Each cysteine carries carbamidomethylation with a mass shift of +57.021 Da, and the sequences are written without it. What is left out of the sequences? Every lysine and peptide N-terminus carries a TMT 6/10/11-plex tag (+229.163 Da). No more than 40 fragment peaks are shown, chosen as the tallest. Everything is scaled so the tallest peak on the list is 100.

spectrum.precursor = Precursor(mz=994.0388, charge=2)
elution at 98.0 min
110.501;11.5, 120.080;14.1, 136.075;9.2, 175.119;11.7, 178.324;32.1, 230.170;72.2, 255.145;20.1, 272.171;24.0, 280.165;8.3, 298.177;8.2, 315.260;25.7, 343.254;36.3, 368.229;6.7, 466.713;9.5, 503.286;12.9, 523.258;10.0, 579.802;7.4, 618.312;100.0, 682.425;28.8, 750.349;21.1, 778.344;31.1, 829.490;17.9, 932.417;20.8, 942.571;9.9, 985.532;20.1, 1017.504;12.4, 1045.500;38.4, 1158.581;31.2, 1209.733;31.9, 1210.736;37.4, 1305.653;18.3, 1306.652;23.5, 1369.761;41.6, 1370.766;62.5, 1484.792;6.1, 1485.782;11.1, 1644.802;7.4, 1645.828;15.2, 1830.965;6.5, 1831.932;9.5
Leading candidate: LCDCPGLIFPSLLPR
Confidence in the match: 99%
Lower-ranked matches: n/a
PTMs: only the fixed ones
Mass error: -0.2 ppm
Intensity explained: 86%
Backbone bonds with an ion: 10 of 14
Protein's organism: Homo sapiens
Ion assignments: 175.119 (y1), 272.171 (y2), 682.425 (y6), 829.490 (y7), 942.571 (y8), 1209.733 (y11), 1369.761 (y12), 1484.792 (y13), 343.254 (b1), 503.286 (b2), 618.312 (b3), 778.344 (b4), 932.417 (b6), 1045.500 (b7), 1158.581 (b8), 1305.653 (b9), 255.145 (y2-NH3), 368.229 (y3-NH3), 315.260 (a1), 750.349 (a4), 1017.504 (a7), 985.532 (p-NH3²⁺), 280.165 (int(PSL-H2O)), 298.177 (int(PSL)), 120.080 (imm. F), 230.170 (cleaved tag), 1210.736 (y11 M+1), 1306.652 (b9 M+1), 1370.766 (y12 M+1)

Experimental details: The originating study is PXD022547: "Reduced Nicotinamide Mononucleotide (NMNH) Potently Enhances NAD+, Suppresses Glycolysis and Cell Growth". Sampled organism(s): Homo sapiens. Recorded for this sample: material: cultured cells. Digestion of the proteins employed trypsin. Recorded with HCD fragmentation (instrument: Orbitrap Fusion Lumos).